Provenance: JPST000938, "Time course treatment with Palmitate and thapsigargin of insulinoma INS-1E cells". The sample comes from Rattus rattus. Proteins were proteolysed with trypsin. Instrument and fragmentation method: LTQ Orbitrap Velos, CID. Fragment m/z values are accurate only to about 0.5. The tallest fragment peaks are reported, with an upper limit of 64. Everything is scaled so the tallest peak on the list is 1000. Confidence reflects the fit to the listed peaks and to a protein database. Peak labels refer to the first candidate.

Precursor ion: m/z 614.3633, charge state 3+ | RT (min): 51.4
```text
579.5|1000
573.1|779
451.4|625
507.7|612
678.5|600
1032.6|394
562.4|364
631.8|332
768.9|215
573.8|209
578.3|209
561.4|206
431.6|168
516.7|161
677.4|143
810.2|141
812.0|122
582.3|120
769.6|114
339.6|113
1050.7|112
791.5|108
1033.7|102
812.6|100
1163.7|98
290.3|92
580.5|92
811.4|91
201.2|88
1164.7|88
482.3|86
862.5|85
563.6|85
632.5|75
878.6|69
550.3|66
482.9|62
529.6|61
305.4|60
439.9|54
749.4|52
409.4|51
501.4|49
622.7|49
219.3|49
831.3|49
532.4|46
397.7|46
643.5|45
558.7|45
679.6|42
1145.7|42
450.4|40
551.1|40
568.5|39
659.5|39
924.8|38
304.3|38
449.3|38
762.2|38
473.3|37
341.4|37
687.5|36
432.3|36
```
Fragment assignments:
| m/z | ion |
|---|---|
| 290.3 | y2^2+ |
| 431.6 | b5^2+ or y5-NH3^2+ |
| 439.9 | y5^2+ |
| 451.4 | y1 |
| 482.3 | b6^2+ |
| 561.4 | y2-H2O |
| 562.4 | y2-NH3 |
| 579.5 | y2 |
| 580.5 | y2 isotope |
| 582.3 | b8^2+ |
| 631.8 | b9^2+ |
| 678.5 | y3 |
| 679.6 | y3 isotope |
| 749.4 | b4 |
| 791.5 | y4 |
| 862.5 | b5 |
| 878.6 | y5 |
| 1032.6 | b7-H2O |
| 1033.7 | b7-H2O isotope |
| 1050.7 | b7 |
| 1145.7 | b8-H2O |
| 1163.7 | b8 |
| 1164.7 | b8 isotope |
Match: (itraq8)-SVEEITSLVQK(itraq8)
Match probability: 0.99
Precursor mass error: -4.7 ppm; Intensity explained: 53%; Protein match: Large ribosomal subunit protein mL43 (Mrpl43, D3ZXF8); Protein positions: 93-103; Precursor neutral mass: 1840.068 Da; Order not fixed by the main ion series: S1-E4